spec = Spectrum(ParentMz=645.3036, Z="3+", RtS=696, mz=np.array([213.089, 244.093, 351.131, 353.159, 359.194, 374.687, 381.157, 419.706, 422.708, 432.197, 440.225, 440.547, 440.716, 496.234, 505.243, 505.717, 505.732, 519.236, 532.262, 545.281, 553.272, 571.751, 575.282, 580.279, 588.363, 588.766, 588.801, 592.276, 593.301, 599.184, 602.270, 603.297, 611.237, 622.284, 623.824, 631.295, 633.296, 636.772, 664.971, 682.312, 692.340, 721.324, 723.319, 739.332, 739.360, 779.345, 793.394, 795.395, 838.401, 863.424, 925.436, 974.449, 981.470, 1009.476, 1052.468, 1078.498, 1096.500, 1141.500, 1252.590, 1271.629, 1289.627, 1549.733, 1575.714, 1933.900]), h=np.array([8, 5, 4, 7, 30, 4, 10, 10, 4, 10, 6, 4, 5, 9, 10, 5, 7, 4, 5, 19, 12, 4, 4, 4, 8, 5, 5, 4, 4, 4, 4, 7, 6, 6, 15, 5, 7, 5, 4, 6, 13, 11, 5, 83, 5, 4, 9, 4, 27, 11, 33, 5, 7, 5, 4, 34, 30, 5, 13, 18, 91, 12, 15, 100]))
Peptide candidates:
#1 NT(-h2o)PHIFTSESVGEGHPDK: high
Mods: dehydration on T2; Elemental formula: C84H124N24O29; Precursor mass error: -3.9 ppm; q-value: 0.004; Protein: S-adenosylmethionine synthase (metK, B2UR09); Location: 4-21; Organism: Akkermansia muciniphila; Observed mass: 1932.889 Da; Order not fixed by the main ion series: N1-H4, G14-H15, P16-K18
Ion assignments: 244.093 is int. GEG | 359.194 is y3 | 419.706 is y8(2+) | 432.197 is b4 | 440.716 is b8(2+) | 496.234 is b9-H2O(2+) | 505.243 is b9(2+) | 545.281 is b5 | 553.272 is y5 | 682.312 is y6 | 692.340 is b6 | 721.324 is y7-H2O | 739.332 is y7 | 779.345 is b15-H2O(2+) | 793.394 is b7 | 838.401 is y8 | 925.436 is y9 | 981.470 is a9 | 1009.476 is b9 | 1078.498 is b10-H2O | 1096.500 is b10 | 1141.500 is y11 | 1252.590 is b12 | 1575.714 is b15 | 1933.900 is prec

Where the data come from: Sample from Akkermansia muciniphila ATCC BAA-835. The study asks how glycans shape growth and protein expression of Akkermansia muciniphila, Bifidobacterium breve and Bifidobacterium longum in monoculture and pairwise co-culture. Cultures were grown anaerobically for 24 h in BHI base medium alone or with glucose + N-acetylglucosamine, mucin or arabinoxylan, with three biological replicates each, and analysed by label-free proteomics. Recorded for this sample: strain: ATCC BAA-835; treatment: monoculture; medium: BHI base medium; material: cell pellet; time: 24 h. Protein digestion was performed with trypsin. Measurements were performed with timsTOF Pro as the instrument.